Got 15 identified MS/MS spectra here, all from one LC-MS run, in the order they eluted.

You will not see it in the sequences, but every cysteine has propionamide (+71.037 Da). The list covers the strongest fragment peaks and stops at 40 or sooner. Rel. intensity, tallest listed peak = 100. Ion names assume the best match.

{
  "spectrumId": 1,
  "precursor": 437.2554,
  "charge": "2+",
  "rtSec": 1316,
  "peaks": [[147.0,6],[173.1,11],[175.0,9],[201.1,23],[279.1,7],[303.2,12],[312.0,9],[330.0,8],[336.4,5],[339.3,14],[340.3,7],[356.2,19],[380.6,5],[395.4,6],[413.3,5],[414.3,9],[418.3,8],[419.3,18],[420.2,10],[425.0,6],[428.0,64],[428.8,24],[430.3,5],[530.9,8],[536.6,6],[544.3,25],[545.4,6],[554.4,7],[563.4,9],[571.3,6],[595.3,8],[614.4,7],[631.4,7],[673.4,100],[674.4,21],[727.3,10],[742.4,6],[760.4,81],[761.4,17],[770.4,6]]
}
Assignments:
147.0: y1+
303.2: y3+
544.3: y5+
673.4: y6+
760.4: y7+
201.1: b2+
571.3: b5+
727.3: b7+
413.3: y4-H2O+
742.4: y7-H2O+
312.0: b3-H2O+
173.1: a2+
428.0: precursor-H2O++
545.4: y5+ isotope
674.4: y6+ isotope
761.4: y7+ isotope
Plausible peptides:
- ISELQGVK	firm, 99%
Error: -0.6 ppm; Observed mass: 872.496 Da

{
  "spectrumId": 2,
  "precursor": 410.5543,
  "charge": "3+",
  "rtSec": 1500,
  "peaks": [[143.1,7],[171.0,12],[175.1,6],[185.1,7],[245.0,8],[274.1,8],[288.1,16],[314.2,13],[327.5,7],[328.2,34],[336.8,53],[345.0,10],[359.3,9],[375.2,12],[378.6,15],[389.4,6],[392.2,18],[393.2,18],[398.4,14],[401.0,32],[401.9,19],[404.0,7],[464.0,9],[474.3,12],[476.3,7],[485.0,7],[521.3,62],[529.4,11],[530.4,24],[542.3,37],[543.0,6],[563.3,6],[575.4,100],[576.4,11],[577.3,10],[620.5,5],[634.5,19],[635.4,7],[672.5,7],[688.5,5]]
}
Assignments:
375.2: y3+
474.3: y4+
575.4: y5+
288.1: y5++
688.5: y6+
345.0: y6++
530.4: y10++
171.0: b2+
328.2: b7++
378.6: b8++
464.0: y9-H2O++
521.3: y10-H2O++
476.3: b10-H2O++
143.1: a2+
542.3: b6+ or b11++
576.4: y5+ isotope
Plausible peptides:
- AVDANAITVNNK	good, 90%
Error: -0.1 ppm; Observed mass: 1228.641 Da

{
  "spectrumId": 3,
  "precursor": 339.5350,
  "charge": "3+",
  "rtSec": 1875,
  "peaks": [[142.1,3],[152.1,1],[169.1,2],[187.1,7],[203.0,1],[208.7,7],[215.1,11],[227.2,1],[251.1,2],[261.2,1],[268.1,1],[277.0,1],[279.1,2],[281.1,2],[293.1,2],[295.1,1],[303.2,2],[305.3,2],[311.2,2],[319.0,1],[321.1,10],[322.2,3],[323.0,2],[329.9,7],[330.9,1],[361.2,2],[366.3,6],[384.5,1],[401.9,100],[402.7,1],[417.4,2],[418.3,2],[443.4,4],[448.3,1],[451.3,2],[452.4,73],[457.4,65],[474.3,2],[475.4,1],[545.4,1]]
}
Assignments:
208.7: y3++
366.3: y5++
401.9: y6++
452.4: y7++
215.1: b2+
443.4: y7-H2O++
187.1: a2+
Plausible peptides:
- LTAWELKR	firm, 99%
Error: +1.7 ppm; Observed mass: 1015.583 Da

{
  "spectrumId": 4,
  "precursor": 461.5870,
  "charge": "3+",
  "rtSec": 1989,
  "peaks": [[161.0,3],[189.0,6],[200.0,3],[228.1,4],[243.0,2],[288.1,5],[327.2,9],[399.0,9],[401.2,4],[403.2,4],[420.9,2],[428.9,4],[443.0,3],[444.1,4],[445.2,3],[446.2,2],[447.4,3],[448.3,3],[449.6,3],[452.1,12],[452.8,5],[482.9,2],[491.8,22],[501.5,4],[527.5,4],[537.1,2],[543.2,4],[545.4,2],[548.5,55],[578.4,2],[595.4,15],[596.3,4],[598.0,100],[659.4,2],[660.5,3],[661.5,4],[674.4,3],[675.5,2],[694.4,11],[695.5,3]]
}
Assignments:
595.4: y5+
420.9: y8++
491.8: y10++
548.5: y11++
598.0: y12++
399.0: y12+++
189.0: b2+
288.1: b3+
401.2: b4+
161.0: a2+
596.3: y5+ isotope
Plausible peptides:
- GMVLAATGSITPHK	good, 90%
Error: +0.3 ppm; Observed mass: 1381.739 Da

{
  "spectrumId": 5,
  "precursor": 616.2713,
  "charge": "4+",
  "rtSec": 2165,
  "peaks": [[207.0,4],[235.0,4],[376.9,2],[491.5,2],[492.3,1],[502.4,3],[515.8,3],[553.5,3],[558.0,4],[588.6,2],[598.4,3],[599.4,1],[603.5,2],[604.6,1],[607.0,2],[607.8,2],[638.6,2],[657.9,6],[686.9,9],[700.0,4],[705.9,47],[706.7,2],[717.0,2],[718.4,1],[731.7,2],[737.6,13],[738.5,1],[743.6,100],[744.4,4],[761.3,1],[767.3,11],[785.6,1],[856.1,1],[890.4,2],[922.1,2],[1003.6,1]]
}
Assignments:
657.9: y17+++
686.9: y18+++
705.9: y19+++
743.6: y20+++
767.3: y21+++
235.0: b2+
737.6: y20-H2O+++
Plausible peptides:
- YALGSGASWHEGTDYDNPEHQK	firm, 99%
Error: -0.4 ppm; Observed mass: 2461.056 Da

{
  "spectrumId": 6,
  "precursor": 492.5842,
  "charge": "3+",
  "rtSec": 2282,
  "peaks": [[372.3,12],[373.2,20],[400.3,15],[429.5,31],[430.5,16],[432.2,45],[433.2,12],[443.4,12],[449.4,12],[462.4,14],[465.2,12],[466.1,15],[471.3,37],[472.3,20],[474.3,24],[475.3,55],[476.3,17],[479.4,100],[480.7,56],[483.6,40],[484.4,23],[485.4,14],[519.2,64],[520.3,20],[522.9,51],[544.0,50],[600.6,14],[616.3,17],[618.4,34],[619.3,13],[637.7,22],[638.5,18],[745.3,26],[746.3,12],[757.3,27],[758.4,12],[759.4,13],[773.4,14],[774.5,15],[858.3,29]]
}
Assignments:
432.2: y4+
519.2: y5+
618.4: y6+
480.7: y9++
616.3: b6+
745.3: b7+
373.2: b7++
858.3: b8+
429.5: b8++
479.4: b9++
522.9: b10++
433.2: y4+ isotope
520.3: y5+ isotope
619.3: y6+ isotope
746.3: b7+ isotope
Plausible peptides:
- TTEQGVELVSGPMK	firm, 99%
Error: -2.0 ppm; Observed mass: 1474.731 Da

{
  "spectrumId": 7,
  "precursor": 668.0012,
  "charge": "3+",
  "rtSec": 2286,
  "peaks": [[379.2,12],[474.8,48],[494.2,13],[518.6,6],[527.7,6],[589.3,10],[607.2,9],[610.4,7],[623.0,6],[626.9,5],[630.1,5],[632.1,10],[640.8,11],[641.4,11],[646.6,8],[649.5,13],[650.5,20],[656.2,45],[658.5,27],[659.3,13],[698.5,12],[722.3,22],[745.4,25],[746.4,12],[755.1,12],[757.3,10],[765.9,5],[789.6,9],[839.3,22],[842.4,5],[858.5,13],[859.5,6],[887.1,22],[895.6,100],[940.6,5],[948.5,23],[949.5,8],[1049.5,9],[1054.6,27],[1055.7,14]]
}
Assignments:
379.2: y3+
494.2: y4+
607.2: y5+
722.3: y6+
948.5: y8+
474.8: y8++
789.6: y13++
839.3: y14++
895.6: y15++
940.6: b8+
1054.6: b9+
640.8: b11++
698.5: b12++
755.1: b13++
589.3: y5-H2O+
949.5: y8+ isotope
1055.7: b9+ isotope
Plausible peptides:
- VILVREETNPEDIDGM[+15.9949]R	firm, 99%
Error: -1.0 ppm; Observed mass: 2000.982 Da

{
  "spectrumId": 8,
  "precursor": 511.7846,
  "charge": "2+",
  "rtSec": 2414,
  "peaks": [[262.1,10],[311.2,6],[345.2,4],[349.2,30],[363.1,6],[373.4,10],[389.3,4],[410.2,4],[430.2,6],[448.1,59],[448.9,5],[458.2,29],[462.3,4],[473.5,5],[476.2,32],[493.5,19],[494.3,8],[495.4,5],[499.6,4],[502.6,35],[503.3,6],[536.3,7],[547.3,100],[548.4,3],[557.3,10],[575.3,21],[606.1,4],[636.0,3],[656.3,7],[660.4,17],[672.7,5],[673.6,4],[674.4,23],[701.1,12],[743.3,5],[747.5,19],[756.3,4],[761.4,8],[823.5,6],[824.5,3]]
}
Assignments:
262.1: y2+
349.2: y3+
448.1: y4+
547.3: y5+
660.4: y6+
747.5: y7+
363.1: b4+
476.2: b5+
575.3: b6+
674.4: b7+
761.4: b8+
430.2: y4-H2O+
345.2: b4-H2O+
458.2: b5-H2O+
557.3: b6-H2O+
656.3: b7-H2O+
502.6: precursor-H2O++
448.9: y4+ isotope
548.4: y5+ isotope
Plausible peptides:
- AGFSIVVSSR	firm, 99%
Error: -1.0 ppm; Observed mass: 1021.555 Da

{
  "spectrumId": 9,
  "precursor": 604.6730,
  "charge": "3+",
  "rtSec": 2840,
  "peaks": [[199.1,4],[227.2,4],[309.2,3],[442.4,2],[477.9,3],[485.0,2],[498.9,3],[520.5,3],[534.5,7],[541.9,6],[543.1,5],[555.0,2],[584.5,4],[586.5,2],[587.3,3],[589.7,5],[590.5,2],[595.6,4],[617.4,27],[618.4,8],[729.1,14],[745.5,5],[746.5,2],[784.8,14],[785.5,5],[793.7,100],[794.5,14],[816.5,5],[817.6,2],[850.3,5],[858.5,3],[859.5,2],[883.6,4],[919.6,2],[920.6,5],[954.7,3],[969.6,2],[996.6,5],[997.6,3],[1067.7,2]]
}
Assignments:
617.4: y5+
309.2: y5++
745.5: y6+
816.5: y7+
729.1: y13++
793.7: y14++
850.3: y15++
227.2: b2+
883.6: b8+
996.6: b9+
498.9: b9++
1067.7: b10+
534.5: b10++
784.8: y14-H2O++
618.4: y5+ isotope
746.5: y6+ isotope
817.6: y7+ isotope
997.6: b9+ isotope
Plausible peptides:
- LIEGGHIYIAQPPLYK	firm, 99%
Error: -0.5 ppm; Observed mass: 1810.997 Da

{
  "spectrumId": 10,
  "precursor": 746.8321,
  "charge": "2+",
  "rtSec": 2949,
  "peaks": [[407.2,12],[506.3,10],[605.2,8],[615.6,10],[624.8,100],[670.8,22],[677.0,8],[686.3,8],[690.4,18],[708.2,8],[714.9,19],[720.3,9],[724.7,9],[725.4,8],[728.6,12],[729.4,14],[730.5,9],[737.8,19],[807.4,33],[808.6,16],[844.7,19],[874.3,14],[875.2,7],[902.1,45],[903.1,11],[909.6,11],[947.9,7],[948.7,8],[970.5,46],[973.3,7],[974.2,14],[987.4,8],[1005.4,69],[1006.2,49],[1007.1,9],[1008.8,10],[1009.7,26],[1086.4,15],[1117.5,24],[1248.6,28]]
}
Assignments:
407.2: y3+
506.3: y4+
605.2: y5+
720.3: y6+
807.4: y7+
970.5: y8+
1117.5: y9+
1248.6: y10+
624.8: y10++
690.4: y11++
686.3: b5+
987.4: b8+
1086.4: b9+
737.8: precursor-H2O++
Plausible peptides:
- LMMM[+15.9949]YSDVVMEK	good, 95%
Error: +1.0 ppm; Observed mass: 1491.650 Da

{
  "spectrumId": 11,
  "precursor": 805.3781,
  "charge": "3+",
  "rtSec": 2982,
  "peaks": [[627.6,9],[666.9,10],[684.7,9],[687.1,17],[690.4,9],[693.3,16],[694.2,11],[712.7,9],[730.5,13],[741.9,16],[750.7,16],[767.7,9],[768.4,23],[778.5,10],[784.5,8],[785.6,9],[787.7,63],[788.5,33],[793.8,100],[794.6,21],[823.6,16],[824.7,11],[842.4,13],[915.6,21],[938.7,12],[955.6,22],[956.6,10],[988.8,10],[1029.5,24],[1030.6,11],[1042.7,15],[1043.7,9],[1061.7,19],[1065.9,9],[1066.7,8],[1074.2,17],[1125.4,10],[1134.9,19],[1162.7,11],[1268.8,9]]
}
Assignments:
768.4: y6+
915.6: y7+
1029.5: y8+
687.1: y11++
730.5: y12++
842.4: b7+
955.6: b8+
1042.7: b9+
750.7: b13++
988.8: b17++
1134.9: b19++
956.6: b8+ isotope
1030.6: y8+ isotope
1043.7: b9+ isotope
Plausible peptides:
- IHFTEVDLSTNQNFNNTYEK	good, 90%
Error: -2.5 ppm; Observed mass: 2413.112 Da

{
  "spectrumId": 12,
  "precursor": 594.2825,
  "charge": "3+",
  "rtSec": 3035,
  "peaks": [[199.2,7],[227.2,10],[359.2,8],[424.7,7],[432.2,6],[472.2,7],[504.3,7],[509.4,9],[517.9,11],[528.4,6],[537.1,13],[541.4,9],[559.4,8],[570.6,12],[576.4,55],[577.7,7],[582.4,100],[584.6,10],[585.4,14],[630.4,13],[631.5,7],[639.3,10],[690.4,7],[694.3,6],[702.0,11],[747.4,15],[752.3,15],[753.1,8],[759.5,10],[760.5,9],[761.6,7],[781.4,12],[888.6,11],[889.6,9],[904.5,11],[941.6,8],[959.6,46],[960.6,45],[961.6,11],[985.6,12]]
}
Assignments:
504.3: y4+
690.4: y6+
747.4: y7+
424.7: y8++
517.9: b10++
639.3: b13++
702.0: y13-H2O++
630.4: b13-H2O++ or b6-H2O+
Plausible peptides:
- DGSTWTTIATGVSNENK	good, 90%
Error: -1.0 ppm; Observed mass: 1779.826 Da

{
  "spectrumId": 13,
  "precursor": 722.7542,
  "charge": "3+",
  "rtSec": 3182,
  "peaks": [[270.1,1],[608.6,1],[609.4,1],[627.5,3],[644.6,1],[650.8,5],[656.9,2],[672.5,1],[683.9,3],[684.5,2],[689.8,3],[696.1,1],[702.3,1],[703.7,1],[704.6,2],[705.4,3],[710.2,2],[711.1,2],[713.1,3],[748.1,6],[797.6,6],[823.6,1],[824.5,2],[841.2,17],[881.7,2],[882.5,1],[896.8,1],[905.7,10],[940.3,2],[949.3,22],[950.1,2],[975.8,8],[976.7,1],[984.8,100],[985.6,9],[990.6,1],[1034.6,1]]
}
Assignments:
627.5: y13++
748.1: y15++
797.6: y16++
841.2: y17++
905.7: y18++
949.3: y19++
984.8: y20++
656.9: y20+++
689.8: y21+++
975.8: y20-H2O++
Plausible peptides:
- VVASESVQLGGALAAQTVLKPK	good, 90%
Error: -0.6 ppm; Observed mass: 2165.241 Da

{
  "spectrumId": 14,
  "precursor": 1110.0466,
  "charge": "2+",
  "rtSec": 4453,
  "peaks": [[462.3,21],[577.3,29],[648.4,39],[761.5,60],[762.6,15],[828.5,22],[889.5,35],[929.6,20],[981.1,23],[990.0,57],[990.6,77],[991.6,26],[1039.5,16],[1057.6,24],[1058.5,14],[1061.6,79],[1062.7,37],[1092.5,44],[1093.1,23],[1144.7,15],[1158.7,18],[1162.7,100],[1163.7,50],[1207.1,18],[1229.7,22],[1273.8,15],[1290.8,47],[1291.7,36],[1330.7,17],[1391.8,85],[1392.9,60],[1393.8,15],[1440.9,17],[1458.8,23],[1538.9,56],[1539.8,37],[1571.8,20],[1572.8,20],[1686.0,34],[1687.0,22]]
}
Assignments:
462.3: y4+
577.3: y5+
648.4: y6+
761.5: y7+
889.5: y8+
990.6: y9+
1061.6: y10+
1162.7: y11+
1290.8: y12+
1391.8: y13+
1538.9: y14+
1686.0: y15+
828.5: b6+
929.6: b7+
1057.6: b8+
1158.7: b9+
1229.7: b10+
1330.7: b11+
1458.8: b12+
1571.8: b13+
1144.7: y11-H2O+
1273.8: y12-NH3+
1039.5: b8-H2O+
1440.9: b12-H2O+
762.6: y7+ isotope
991.6: y9+ isotope
1058.5: b8+ isotope
1062.7: y10+ isotope
1163.7: y11+ isotope
1291.7: y12+ isotope
1392.9: y13+ isotope
1539.8: y14+ isotope
1572.8: b13+ isotope
1687.0: y15+ isotope
Plausible peptides:
- LQYEFFTQTATQLADSVEK	firm, 99%
Error: -0.3 ppm; Observed mass: 2218.079 Da

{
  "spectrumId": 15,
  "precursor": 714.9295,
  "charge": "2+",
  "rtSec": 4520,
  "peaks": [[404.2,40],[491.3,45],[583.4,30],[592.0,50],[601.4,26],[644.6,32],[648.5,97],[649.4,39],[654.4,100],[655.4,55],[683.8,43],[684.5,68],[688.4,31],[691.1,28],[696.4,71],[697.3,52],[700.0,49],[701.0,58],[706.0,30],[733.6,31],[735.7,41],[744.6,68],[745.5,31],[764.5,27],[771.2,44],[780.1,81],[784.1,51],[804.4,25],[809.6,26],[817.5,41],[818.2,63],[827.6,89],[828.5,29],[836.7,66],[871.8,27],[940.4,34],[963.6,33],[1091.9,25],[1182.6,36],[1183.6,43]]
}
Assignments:
733.6: y7+
804.4: y8+
696.4: b7+
809.6: b8+
940.4: b9+
706.0: precursor-H2O++
Plausible peptides:
- IVALDLALMIAGTK	good, 90%
Error: +1.6 ppm; Observed mass: 1427.844 Da

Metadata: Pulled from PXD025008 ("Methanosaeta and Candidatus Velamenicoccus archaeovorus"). Metaproteomics of a methanogenic limonene-degrading enrichment culture containing Methanosaeta and the Omnitrophica (OP3) epibiont Candidatus Velamenicoccus archaeovorus, to study its predatory metabolism. Two replicate cultures were split by differential centrifugation into three cell fractions (10kS cells, 100S aggregates, 100S cells), each separated by SDS-PAGE into 10 gel slices. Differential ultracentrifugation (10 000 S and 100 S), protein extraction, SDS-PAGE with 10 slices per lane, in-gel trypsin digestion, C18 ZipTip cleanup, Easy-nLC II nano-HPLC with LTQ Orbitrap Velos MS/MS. Experimental condition: run type: fraction series; organism: Methanosaeta and Candidatus Velamenicoccus archaeovorus (enrichment culture); material: cells; medium: methanogenic medium with limonene as carbon source; extract: 10 000 S pellet (10kS cells); fraction: gel slice 02. Cleavage enzyme: trypsin. Spectra were acquired by CID fragmentation; the instrument was LTQ Orbitrap Velos. Fragment tolerance: 0.5 m/z.